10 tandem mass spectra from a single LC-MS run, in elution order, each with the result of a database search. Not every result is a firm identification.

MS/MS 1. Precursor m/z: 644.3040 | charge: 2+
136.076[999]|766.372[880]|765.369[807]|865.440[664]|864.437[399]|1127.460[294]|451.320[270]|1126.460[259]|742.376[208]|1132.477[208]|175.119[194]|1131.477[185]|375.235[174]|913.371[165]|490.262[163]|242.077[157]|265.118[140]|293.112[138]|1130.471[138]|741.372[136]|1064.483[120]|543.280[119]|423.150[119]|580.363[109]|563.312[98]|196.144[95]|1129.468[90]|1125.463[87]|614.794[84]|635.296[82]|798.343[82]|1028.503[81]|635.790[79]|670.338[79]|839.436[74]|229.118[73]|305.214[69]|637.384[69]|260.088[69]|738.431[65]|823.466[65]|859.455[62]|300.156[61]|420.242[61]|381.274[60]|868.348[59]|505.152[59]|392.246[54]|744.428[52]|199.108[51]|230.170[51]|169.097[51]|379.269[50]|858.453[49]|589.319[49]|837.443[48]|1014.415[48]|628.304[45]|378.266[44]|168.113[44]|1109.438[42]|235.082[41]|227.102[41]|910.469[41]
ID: (+304.21)-C(+57.02)SMDDTVR
Probability correct: 0.65
Could also be: none of these (confidence 0.35)
Measured neutral mass: 1286.593 Da
Ion assignments:
175.119: y1
305.214: whole tag
375.235: y3
490.262: y4
635.296: p-H2O++
635.790: p-NH3++
798.343: b4
913.371: b5
1014.415: b6

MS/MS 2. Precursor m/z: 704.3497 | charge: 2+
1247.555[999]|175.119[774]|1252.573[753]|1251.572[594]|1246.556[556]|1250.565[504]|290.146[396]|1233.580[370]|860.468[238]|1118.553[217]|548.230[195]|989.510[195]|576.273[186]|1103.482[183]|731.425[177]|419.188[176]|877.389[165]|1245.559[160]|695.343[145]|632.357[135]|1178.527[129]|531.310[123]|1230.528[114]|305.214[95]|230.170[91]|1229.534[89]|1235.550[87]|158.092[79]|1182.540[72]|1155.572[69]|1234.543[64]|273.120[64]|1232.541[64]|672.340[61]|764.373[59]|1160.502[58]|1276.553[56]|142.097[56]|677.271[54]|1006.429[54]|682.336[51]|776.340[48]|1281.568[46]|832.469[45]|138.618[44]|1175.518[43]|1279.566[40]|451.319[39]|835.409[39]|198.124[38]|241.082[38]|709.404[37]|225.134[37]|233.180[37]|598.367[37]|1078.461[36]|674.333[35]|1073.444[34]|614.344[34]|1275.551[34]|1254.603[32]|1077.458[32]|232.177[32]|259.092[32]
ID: (+304.21)-PETVEEEDR
Probability correct: 0.99
Precursor error: -0.1 ppm | From protein: Caytaxin (Atcay, Q8BHE3) | Residues: 351-359 | Measured neutral mass: 1406.685 Da | Order not shown by the fragments: none
Ion assignments:
158.092: y1-NH3
175.119: y1
273.120: y2-NH3
290.146: y2
305.214: whole tag
419.188: y3
531.310: b2
548.230: y4
614.344: b3-H2O
632.357: b3
677.271: y5
695.343: p-H2O++
731.425: b4
776.340: y6
832.469: a5
860.468: b5
877.389: y7
989.510: b6
1006.429: y8
1118.553: b7
1233.580: b8

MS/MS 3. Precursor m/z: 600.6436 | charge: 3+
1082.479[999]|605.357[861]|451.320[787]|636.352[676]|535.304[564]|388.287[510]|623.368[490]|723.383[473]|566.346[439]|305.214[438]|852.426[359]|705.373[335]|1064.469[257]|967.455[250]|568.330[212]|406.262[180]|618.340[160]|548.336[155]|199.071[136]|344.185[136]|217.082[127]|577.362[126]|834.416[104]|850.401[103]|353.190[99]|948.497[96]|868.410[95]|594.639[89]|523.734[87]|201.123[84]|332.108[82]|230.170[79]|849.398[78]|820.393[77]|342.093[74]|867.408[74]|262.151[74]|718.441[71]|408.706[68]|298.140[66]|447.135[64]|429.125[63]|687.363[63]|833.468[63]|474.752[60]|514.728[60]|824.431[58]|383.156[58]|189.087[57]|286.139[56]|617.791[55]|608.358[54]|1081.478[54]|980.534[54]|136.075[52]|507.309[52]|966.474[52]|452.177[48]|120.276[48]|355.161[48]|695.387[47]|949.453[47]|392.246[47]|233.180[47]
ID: no peptide assigned
Measured neutral mass: 1798.909 Da

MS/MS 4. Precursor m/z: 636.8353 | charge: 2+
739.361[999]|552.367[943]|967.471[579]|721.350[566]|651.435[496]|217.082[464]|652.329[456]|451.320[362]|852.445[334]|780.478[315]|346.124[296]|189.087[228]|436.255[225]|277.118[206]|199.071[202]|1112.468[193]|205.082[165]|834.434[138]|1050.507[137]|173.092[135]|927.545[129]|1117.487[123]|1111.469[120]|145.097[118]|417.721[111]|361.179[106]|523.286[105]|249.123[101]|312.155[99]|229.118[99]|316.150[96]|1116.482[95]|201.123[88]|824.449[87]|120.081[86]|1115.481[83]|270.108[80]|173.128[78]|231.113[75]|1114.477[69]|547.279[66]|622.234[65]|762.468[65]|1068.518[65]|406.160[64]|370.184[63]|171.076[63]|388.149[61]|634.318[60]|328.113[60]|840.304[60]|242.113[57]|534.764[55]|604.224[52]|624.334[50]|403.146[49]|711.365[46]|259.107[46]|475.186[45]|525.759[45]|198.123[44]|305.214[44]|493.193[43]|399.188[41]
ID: SEEFEVTK(+304.21)
Probability correct: 0.99
Precursor error: -0.7 ppm | From protein: Myeloid-derived growth factor (Mydgf, Q9CPT4) | Residues: 131-138 | Measured neutral mass: 1271.656 Da | Order not shown by the fragments: S1-E2
Ion assignments:
120.081: imm F
189.087: a2
199.071: b2-H2O
217.082: b2
305.214: whole tag
328.113: b3-H2O
346.124: b3
388.149: int. EEF-H2O
406.160: int. EEF
451.320: y1
475.186: b4-H2O
493.193: b4
552.367: y2
604.224: b5-H2O
622.234: b5
651.435: y3
762.468: y4-H2O
780.478: y4
927.545: y5

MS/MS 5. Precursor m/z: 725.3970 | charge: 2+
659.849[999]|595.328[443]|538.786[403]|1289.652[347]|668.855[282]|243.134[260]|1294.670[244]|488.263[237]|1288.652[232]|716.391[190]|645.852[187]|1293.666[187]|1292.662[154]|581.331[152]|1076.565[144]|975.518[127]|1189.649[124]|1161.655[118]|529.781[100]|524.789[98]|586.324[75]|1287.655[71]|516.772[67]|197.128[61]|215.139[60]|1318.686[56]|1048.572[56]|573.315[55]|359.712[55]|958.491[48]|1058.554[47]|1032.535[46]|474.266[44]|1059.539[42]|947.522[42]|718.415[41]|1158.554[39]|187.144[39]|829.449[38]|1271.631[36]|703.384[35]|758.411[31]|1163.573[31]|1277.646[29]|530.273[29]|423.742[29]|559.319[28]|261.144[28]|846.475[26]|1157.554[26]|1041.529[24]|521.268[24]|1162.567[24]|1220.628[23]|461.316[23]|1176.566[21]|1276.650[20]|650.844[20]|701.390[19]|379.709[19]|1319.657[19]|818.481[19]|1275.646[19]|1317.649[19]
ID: (+304.21)-RQEGAETLEL
Probability correct: 0.99
Precursor error: -0.1 ppm | From protein: Vesicular glutamate transporter 1 (Slc17a7, Q3TXX4) | Residues: 26-35 | Measured neutral mass: 1448.779 Da | Order not shown by the fragments: Q2-E3, G4-A5
Ion assignments:
187.144: int. TL-CO
197.128: int. TL-H2O
215.139: int. TL
243.134: y2-H2O
261.144: y2
423.742: b5++
461.316: b1
488.263: b6++
529.781: b7-H2O++
530.273: b7-NH3++
538.786: b7++
586.324: b8-H2O++
595.328: b8++
650.844: b9-H2O++
659.849: b9++
701.390: b3-NH3
716.391: p-H2O++
718.415: b3
758.411: b4-NH3
818.481: a5
829.449: b5-NH3
846.475: b5
947.522: a6
958.491: b6-NH3
975.518: b6
1048.572: a7
1058.554: b7-H2O
1059.539: b7-NH3
1076.565: b7
1161.655: a8
1189.649: b8
1318.686: b9

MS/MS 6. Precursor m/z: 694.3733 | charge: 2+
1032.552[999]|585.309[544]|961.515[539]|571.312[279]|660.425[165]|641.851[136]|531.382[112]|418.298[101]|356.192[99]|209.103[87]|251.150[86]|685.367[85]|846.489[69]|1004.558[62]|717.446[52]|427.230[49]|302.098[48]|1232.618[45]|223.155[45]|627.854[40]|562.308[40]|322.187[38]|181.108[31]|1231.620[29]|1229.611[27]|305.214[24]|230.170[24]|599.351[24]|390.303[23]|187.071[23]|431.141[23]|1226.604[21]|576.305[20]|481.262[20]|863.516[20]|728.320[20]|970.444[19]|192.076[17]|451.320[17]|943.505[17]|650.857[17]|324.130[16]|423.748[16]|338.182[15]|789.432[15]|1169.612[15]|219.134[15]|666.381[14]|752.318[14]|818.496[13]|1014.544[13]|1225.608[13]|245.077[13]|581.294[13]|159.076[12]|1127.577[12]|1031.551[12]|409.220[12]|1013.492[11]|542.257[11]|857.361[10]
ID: (+304.21)-LLEGEDAHLS
Probability correct: 0.99
Precursor error: +0.4 ppm | Measured neutral mass: 1386.732 Da | Order not shown by the fragments: none
Ion assignments:
159.076: int. EG-CO
181.108: int. AH-CO
187.071: int. EG
209.103: int. AH
219.134: y2
223.155: int. HL-CO
245.077: int. ED
251.150: int. HL
302.098: int. GED
305.214: whole tag
322.187: int. AHL
324.130: int. DAH
338.182: y3-H2O
356.192: y3
390.303: a1
409.220: y4-H2O
418.298: b1
427.230: y4
431.141: int. EGED
531.382: b2
542.257: y5
576.305: b8-H2O++
585.309: b8++
641.851: b9++
660.425: b3
685.367: p-H2O++
717.446: b4
728.320: y7
818.496: a5
846.489: b5
857.361: y8
943.505: b6-H2O
961.515: b6
970.444: y9
1004.558: a7
1014.544: b7-H2O
1032.552: b7
1169.612: b8

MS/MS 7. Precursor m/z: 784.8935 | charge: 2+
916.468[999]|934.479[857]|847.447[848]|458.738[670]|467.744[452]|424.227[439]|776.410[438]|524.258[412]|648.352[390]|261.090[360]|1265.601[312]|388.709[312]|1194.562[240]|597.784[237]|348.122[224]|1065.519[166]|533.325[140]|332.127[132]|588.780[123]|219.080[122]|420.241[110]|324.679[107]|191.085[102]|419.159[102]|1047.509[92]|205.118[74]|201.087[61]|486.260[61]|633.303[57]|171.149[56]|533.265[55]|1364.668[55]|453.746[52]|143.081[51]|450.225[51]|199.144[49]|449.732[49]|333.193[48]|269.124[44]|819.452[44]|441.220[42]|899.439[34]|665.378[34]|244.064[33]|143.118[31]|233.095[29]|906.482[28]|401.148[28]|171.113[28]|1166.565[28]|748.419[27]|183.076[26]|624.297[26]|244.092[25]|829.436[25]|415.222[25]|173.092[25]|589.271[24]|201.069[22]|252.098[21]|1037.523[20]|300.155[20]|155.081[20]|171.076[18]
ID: (+304.21)-DLDQASMEAVVS
Probability correct: 0.99
Precursor error: +0.0 ppm | From protein: Neurofibromin (Nf1, Q04690) | Residues: 1069-1080 | Measured neutral mass: 1567.772 Da | Order not shown by the fragments: V11-S12
Ion assignments:
143.118: int. AV-CO
171.113: int. AV
171.149: int. VV-CO
173.092: int. EA-CO
183.076: int. EA-H2O
191.085: int. SM-CO
199.144: int. VV
201.069: int. SM-H2O
201.087: int. EA
205.118: y2
219.080: int. SM
233.095: int. ME-CO
244.092: int. DQ
261.090: int. ME
300.155: int. EAV
332.127: int. MEA
348.122: int. SME
419.159: int. ASME
420.241: b1
486.260: y5-H2O
533.325: b2
648.352: b3
748.419: a4
776.410: b4
819.452: a5
829.436: b5-H2O
847.447: b5
906.482: a6
916.468: b6-H2O
934.479: b6
1037.523: a7
1047.509: b7-H2O
1065.519: b7
1166.565: a8
1194.562: b8
1265.601: b9
1364.668: b10

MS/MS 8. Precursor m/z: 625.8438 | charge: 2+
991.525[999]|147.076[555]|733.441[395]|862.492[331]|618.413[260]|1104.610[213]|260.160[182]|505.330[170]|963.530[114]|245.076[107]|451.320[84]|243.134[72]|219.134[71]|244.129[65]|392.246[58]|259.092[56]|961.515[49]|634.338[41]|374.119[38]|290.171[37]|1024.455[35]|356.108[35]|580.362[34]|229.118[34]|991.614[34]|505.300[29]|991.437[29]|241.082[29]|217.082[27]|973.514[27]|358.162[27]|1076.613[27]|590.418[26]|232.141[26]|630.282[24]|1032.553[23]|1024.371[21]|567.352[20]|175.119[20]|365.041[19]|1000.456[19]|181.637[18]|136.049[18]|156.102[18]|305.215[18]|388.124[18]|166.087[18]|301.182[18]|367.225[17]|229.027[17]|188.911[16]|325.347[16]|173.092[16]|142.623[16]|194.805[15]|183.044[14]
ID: (+304.21)-SILDEELQ
Probability correct: 0.99
Precursor error: +0.3 ppm | From protein: Plectin (Plec, Q9QXS1) | Residues: 2348-2355 | Measured neutral mass: 1249.673 Da | Order not shown by the fragments: none
Ion assignments:
147.076: y1
217.082: int. DE-CO
229.118: int. LD
241.082: int. EE-H2O
243.134: y2-NH3
245.076: int. DE
259.092: int. EE
260.160: y2
305.215: whole tag
356.108: int. DEE-H2O
358.162: int. LDE
374.119: int. DEE
392.246: b1
505.330: b2
590.418: a3
618.413: b3
733.441: b4
963.530: a6
973.514: b6-H2O
991.525: b6
1076.613: a7
1104.610: b7

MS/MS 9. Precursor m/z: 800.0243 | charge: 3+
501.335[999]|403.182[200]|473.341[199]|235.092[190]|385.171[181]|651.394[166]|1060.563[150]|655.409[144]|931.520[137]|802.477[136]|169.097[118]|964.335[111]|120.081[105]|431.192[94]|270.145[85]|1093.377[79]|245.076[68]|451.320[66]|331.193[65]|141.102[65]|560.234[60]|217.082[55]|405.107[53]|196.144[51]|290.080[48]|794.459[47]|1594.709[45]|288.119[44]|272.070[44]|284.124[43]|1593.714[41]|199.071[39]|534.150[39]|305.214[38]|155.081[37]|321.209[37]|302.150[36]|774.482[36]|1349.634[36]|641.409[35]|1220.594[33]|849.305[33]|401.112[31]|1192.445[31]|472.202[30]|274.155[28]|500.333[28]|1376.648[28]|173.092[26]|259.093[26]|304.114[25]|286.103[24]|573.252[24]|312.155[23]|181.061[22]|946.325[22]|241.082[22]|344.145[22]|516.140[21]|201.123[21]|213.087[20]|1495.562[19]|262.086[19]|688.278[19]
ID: (+304.21)-PVPGFEEC(+57.02)EDEVTSDPATD
Probability correct: 0.99
Precursor error: +0.8 ppm | From protein: Protein farnesyltransferase subunit beta (Fntb, Q8K2I1) | Residues: 419-437 | Measured neutral mass: 2397.051 Da | Order not shown by the fragments: P1-V2, P3-G4, D10-E11, V12-D15, P16-A17, T18-D19
Ion assignments:
120.081: imm F
141.102: int. PA-CO
155.081: int. PG
169.097: int. PA
173.092: int. AT
201.123: int. VT
213.087: int. DP
217.082: y2-H2O
235.092: y2
241.082: int. EE-H2O
245.076: int. ED
259.093: int. EE
262.086: int. EC(+57.02)-CO
270.145: int. PAT
272.070: int. EC(+57.02)-H2O
284.124: int. DPA
286.103: int. TSD-H2O
288.119: y3-H2O
290.080: int. EC(+57.02)
302.150: int. PGF
304.114: int. TSD
305.214: whole tag
344.145: int. DEV
385.171: y4-H2O
403.182: y4
405.107: int. C(+57.02)ED
431.192: int. PGFE
473.341: a2
501.335: b2
534.150: int. EC(+57.02)ED
560.234: int. PGFEE
655.409: b4
688.278: y7-H2O
774.482: a5
802.477: b5
931.520: b6
1060.563: b7
1220.594: b8
1349.634: b9
1593.714: b11
1594.709: b11 iso1

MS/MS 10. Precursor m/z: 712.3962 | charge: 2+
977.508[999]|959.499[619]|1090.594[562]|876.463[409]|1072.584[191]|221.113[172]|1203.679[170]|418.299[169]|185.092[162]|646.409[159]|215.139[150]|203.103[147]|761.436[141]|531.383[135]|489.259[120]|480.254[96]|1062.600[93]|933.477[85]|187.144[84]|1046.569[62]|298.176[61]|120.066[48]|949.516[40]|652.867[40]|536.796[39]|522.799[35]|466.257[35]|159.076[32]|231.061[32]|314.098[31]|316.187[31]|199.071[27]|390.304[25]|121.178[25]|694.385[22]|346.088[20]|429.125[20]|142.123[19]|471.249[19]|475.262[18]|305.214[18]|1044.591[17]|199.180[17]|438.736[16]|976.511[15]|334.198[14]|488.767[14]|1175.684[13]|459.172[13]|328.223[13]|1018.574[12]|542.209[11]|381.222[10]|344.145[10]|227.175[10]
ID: (+304.21)-ILDDDTIITT
Probability correct: 0.99
Precursor error: +0.0 ppm | From protein: Cytoplasmic dynein 1 heavy chain 1 (Dync1h1, Q9JHU4) | Residues: 3758-3767 | Measured neutral mass: 1422.778 Da | Order not shown by the fragments: none
Ion assignments:
120.066: y1
187.144: int. TI-CO
199.180: int. II-CO
203.103: y2-H2O
215.139: int. TI
221.113: y2
227.175: int. II
231.061: int. DD
305.214: whole tag
316.187: y3-H2O
328.223: int. TII
334.198: y3
344.145: int. LDD
346.088: int. DDD
390.304: a1
418.299: b1
459.172: int. LDDD
531.383: b2
646.409: b3
761.436: b4
876.463: b5
949.516: a6
959.499: b6-H2O
977.508: b6
1062.600: a7
1072.584: b7-H2O
1090.594: b7
1175.684: a8
1203.679: b8

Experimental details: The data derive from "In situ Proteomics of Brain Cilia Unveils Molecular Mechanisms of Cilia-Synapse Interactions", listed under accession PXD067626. The biological material was derived from Mus musculus. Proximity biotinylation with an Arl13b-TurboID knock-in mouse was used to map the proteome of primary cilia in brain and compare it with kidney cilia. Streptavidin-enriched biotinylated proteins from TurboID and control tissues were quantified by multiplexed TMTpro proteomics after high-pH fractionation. Conditions of this sample: extract: streptavidin-enriched biotinylated proteins; fraction: fraction 1. Proteins were cut into peptides with trypsin. For these spectra the fragmentation method was HCD.